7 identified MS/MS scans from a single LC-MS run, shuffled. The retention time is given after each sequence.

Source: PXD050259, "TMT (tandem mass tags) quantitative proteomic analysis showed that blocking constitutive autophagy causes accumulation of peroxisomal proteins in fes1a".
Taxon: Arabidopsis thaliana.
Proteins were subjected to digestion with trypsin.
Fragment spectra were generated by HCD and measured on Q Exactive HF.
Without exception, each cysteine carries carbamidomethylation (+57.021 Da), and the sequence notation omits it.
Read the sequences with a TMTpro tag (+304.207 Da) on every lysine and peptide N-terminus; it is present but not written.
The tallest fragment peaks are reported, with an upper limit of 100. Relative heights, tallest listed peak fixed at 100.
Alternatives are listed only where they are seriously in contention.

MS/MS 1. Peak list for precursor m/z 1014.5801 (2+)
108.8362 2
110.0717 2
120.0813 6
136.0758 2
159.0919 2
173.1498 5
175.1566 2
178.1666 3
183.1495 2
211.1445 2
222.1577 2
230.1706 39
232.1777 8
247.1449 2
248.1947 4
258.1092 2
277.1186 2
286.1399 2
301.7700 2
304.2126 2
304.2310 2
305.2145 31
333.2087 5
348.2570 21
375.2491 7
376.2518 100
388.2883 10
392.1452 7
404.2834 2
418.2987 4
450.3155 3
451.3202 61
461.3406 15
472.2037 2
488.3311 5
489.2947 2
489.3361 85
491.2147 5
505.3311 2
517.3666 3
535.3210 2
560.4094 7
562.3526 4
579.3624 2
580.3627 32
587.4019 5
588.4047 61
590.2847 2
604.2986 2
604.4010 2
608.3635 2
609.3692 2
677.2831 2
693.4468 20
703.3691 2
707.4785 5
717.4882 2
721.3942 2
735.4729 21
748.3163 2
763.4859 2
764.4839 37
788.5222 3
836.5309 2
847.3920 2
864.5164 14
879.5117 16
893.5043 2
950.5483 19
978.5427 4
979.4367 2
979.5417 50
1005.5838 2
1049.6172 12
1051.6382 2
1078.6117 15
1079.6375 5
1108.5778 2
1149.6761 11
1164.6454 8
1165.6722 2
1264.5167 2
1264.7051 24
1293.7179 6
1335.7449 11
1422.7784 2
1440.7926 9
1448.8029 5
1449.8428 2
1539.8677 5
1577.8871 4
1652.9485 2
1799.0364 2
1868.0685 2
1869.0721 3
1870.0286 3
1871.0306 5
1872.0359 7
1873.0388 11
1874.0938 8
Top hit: AIVFEDVADALEK (prob. 0.99)
Annotation:
451.3202,y_1
580.3627,y_2
693.4468,y_3
764.4839,y_4
879.5117,y_5
950.5483,y_6
1049.6172,y_7
1164.6454,y_8
376.2518,b_1
489.3361,b_2
588.4047,b_3
735.4729,b_4
864.5164,b_5
979.5417,b_6
1078.6117,b_7
1448.8029,b_11
562.3526,y_2-H2O
348.2570,a_1
461.3406,a_2
560.4094,a_3
707.4785,a_4
1005.5838,prec-H2O(2+)
247.1449,internal VF
258.1092,internal ADA
277.1186,internal FE
286.1399,internal DVA
392.1452,internal FED
491.2147,internal VFED
120.0813,imm(F)
305.2145,whole tag
Retention time: 79.9 min

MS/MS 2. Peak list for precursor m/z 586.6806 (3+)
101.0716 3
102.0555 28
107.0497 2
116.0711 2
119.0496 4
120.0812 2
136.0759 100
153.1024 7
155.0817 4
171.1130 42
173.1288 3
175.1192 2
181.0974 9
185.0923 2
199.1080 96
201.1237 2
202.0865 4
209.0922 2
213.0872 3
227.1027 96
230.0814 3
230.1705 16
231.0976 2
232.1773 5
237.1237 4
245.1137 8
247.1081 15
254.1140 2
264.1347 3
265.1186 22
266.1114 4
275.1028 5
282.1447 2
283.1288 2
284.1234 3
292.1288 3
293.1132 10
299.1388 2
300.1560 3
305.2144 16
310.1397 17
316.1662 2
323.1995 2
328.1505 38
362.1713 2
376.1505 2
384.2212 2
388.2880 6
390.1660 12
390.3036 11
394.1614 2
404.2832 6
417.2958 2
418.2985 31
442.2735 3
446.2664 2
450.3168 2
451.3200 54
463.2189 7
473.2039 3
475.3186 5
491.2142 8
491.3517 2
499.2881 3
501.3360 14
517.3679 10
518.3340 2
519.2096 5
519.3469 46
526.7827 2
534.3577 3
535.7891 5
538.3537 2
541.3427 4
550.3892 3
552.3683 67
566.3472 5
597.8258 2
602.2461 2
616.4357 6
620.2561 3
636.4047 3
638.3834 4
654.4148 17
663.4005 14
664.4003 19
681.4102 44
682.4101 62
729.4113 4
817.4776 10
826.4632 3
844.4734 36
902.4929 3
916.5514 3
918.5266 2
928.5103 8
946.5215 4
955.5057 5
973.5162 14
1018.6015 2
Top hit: VLVQDGIYDK (prob. 0.98)
Annotation:
451.3200,y_1
566.3472,y_2
729.4113,y_3
404.2832,b_1
517.3679,b_2
616.4357,b_3
916.5514,b_6
101.0716,imm(Q)
136.0759,imm(Y)
305.2144,whole tag
Retention time: 63.3 min

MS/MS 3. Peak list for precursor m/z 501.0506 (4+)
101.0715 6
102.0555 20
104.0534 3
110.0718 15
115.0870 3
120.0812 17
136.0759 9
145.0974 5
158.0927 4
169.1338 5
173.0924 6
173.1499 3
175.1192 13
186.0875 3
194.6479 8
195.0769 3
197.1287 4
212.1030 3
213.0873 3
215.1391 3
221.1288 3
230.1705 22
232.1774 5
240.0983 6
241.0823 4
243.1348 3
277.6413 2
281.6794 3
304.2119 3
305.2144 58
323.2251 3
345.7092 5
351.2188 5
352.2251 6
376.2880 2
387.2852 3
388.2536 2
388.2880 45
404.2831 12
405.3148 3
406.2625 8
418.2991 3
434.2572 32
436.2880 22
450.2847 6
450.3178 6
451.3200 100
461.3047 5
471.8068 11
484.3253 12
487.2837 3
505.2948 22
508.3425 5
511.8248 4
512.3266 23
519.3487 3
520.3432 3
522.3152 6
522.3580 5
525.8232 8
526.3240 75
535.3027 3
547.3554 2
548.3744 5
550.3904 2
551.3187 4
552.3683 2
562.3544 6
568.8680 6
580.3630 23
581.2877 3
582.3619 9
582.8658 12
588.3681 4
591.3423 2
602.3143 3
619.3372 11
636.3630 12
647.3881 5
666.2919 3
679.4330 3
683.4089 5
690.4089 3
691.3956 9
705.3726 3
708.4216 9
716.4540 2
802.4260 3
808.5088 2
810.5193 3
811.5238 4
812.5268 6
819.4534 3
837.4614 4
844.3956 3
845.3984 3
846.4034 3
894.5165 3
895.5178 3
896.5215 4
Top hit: EANKLEQEK (prob. 0.99)
Annotation:
451.3200,y_1
580.3630,y_2
708.4216,y_3
837.4614,y_4
434.2572,b_1
505.2948,b_2
619.3372,b_3
526.3240,b_4(2+)
582.8658,b_5(2+)
647.3881,b_6(2+)
562.3544,y_2-H2O
281.6794,y_2-H2O(2+)
690.4089,y_3-H2O
691.3956,y_3-NH3
345.7092,y_3-H2O(2+)
819.4534,y_4-H2O
683.4089,y_6-NH3(2+)
487.2837,b_2-H2O
602.3143,b_3-NH3
406.2625,a_1
591.3423,a_3
101.0715,imm(Q)
102.0555,imm(E)
305.2144,whole tag
Retention time: 39.2 min

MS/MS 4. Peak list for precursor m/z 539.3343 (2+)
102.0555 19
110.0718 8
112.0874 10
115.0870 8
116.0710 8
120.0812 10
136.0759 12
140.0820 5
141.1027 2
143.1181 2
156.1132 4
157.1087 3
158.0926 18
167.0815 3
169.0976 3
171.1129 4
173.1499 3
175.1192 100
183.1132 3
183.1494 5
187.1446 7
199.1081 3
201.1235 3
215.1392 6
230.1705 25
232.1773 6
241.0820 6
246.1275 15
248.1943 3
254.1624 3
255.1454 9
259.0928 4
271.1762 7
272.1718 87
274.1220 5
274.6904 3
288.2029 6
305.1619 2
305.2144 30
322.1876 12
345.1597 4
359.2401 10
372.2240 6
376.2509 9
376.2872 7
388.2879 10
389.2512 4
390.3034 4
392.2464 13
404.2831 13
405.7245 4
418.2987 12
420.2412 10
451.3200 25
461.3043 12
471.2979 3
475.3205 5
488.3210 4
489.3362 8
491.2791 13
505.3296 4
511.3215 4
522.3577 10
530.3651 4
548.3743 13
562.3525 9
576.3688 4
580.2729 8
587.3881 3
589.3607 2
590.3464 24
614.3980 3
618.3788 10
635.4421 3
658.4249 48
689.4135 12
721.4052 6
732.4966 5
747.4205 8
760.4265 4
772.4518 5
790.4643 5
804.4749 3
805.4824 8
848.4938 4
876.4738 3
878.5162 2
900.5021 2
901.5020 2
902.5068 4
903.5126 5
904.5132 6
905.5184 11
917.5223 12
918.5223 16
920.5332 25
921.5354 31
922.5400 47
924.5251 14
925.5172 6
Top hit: DAVVTLR (prob. 0.99)
Annotation:
175.1192,y_1
288.2029,y_2
389.2512,y_3
488.3210,y_4
587.3881,y_5
658.4249,y_6
420.2412,b_1
491.2791,b_2
590.3464,b_3
689.4135,b_4
790.4643,b_5
157.1087,y_1-H2O
158.0926,y_1-NH3
271.1762,y_2-NH3
372.2240,y_3-NH3
471.2979,y_4-NH3
772.4518,b_5-H2O
392.2464,a_1
562.3525,a_3
112.0874,imm(R-NH3)
305.2144,whole tag
Retention time: 41.5 min

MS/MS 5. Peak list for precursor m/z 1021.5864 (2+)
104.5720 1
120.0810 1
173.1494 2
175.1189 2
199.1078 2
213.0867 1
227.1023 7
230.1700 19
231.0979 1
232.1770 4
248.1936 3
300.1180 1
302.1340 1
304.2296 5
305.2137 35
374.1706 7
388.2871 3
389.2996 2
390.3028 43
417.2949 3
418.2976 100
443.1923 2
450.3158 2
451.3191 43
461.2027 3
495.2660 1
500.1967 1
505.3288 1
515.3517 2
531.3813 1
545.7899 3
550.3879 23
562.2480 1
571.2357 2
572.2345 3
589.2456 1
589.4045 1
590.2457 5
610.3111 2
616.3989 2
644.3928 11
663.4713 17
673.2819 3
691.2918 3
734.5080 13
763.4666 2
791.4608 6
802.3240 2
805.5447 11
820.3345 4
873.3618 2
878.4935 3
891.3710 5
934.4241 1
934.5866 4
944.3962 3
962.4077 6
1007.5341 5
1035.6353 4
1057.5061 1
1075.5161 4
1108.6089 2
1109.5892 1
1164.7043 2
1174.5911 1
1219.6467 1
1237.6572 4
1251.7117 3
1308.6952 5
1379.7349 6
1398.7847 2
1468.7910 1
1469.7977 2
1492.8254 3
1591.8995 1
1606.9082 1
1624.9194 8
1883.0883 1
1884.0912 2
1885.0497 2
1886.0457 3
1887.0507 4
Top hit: LPEFSETEAALVK (prob. 0.99)
Annotation:
451.3191,y_1
550.3879,y_2
663.4713,y_3
734.5080,y_4
805.5447,y_5
934.5866,y_6
1035.6353,y_7
1251.7117,y_9
1398.7847,y_10
418.2976,b_1
515.3517,b_2
644.3928,b_3
791.4608,b_4
878.4935,b_5
1007.5341,b_6
390.3028,a_1
616.3989,a_3
763.4666,a_4
199.1078,internal PE-CO
213.0867,internal ET-H2O
227.1023,internal PE
231.0979,internal ET
302.1340,internal TEA
374.1706,internal PEF
461.2027,internal PEFS
590.2457,internal PEFSE
691.2918,internal PEFSET
120.0810,imm(F)
305.2137,whole tag
Retention time: 76.0 min

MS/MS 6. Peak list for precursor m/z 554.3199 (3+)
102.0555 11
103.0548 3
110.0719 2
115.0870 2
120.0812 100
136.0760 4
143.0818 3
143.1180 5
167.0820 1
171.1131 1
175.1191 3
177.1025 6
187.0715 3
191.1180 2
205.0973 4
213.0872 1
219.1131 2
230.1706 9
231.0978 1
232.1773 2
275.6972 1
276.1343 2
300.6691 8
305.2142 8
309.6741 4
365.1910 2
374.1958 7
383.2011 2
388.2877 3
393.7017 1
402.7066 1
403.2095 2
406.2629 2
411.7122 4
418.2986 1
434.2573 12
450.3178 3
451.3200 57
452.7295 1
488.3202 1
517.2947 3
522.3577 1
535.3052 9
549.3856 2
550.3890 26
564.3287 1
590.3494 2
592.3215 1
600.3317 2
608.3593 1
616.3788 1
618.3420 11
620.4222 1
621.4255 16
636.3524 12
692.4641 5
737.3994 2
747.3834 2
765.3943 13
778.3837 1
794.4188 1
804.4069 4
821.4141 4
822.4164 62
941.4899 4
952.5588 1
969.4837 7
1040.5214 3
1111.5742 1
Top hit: ETTEGFAAVK (prob. 0.99)
Annotation:
451.3200,y_1
550.3890,y_2
275.6972,y_2(2+)
621.4255,y_3
692.4641,y_4
434.2573,b_1
535.3052,b_2
636.3524,b_3
765.3943,b_4
822.4164,b_5
969.4837,b_6
1040.5214,b_7
517.2947,b_2-H2O
618.3420,b_3-H2O
747.3834,b_4-H2O
804.4069,b_5-H2O
406.2629,a_1
608.3593,a_3
737.3994,a_4
794.4188,a_5
941.4899,a_6
115.0870,internal AA-CO
143.0818,internal AA
143.1180,internal AV-CO
171.1131,internal AV
177.1025,internal GF-CO
187.0715,internal EG
191.1180,internal FA-CO
205.0973,internal GF
213.0872,internal TE-H2O
219.1131,internal FA
231.0978,internal TE
276.1343,internal GFA
102.0555,imm(E)
120.0812,imm(F)
305.2142,whole tag
Retention time: 51.0 min

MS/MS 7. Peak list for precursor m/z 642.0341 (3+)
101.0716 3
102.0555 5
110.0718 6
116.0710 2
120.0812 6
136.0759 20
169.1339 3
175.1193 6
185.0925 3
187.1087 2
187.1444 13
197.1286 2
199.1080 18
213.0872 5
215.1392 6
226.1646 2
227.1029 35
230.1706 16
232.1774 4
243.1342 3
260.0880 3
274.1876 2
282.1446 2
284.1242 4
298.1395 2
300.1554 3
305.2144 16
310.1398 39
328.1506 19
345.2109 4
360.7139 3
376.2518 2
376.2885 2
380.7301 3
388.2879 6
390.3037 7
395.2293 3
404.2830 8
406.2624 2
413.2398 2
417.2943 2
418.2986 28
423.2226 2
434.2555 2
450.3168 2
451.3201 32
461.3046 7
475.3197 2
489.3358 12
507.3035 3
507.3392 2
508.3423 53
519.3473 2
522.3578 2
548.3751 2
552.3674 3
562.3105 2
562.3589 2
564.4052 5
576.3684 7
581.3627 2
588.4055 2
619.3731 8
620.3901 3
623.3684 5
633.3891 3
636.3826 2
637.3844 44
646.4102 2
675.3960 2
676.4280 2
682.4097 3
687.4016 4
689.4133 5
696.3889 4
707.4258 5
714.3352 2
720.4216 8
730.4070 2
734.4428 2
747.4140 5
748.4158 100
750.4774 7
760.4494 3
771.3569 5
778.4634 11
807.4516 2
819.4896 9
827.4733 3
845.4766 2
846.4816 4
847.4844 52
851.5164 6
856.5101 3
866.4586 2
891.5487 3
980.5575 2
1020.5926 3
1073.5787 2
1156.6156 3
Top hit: IASGDVPETIEGK (prob. 0.99)
Annotation:
451.3201,y_1
226.1646,y_1(2+)
508.3423,y_2
637.3844,y_3
851.5164,y_5
980.5575,y_6
418.2986,b_1
489.3358,b_2
576.3684,b_3
633.3891,b_4
748.4158,b_5
847.4844,b_6
1073.5787,b_8
619.3731,y_3-H2O
730.4070,b_5-H2O
1156.6156,b_9-H2O
390.3037,a_1
548.3751,a_3
720.4216,a_5
819.4896,a_6
169.1339,internal VP-CO
187.1444,internal TI-CO
197.1286,internal VP
199.1080,internal PE-CO
215.1392,internal TI
227.1029,internal PE
243.1342,internal IE
260.0880,internal SGD
282.1446,internal IEG-H2O
300.1554,internal IEG
310.1398,internal PET-H2O
328.1506,internal PET
102.0555,imm(E)
305.2144,whole tag
Retention time: 58.4 min